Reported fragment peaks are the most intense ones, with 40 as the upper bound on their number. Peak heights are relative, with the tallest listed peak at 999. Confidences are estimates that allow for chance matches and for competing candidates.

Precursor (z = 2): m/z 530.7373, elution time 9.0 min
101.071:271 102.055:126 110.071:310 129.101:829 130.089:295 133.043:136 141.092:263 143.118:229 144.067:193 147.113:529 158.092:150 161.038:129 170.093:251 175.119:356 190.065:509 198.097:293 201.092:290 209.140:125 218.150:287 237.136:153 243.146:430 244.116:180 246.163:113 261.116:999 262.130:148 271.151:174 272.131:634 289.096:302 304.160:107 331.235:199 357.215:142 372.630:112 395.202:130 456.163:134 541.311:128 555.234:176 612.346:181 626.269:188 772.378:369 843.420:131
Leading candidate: (cam)-C(cam)AC(cam)ASHVAK, 70%
Neutral mass: 1059.460 Da
Ions assigned:
- 110.071: Imm-H
- 129.101: y1-H2O
- 133.043: Imm-C(cam)
- 147.113: y1
- 190.065: a1
- 218.150: y2
- 289.096: b2
- 372.630: b6^2
- 395.202: internal ASHV
- 456.163: internal C(cam)ASH
- 541.311: y5
- 612.346: y6
- 772.378: y7
- 843.420: y8

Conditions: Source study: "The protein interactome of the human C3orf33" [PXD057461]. The sample was sourced from Homo sapiens. Sample conditions: strain: U2OS; material: cells; genotype: stable expression of 3xFlag-tagged C3orf33; treatment: anti-Flag affinity purification; medium: DMEM high glucose with 10% FBS; extract: anti-Flag bead eluate (3xFlag peptide competition). Proteolysis was carried out with trypsin. Data were collected on Q Exactive.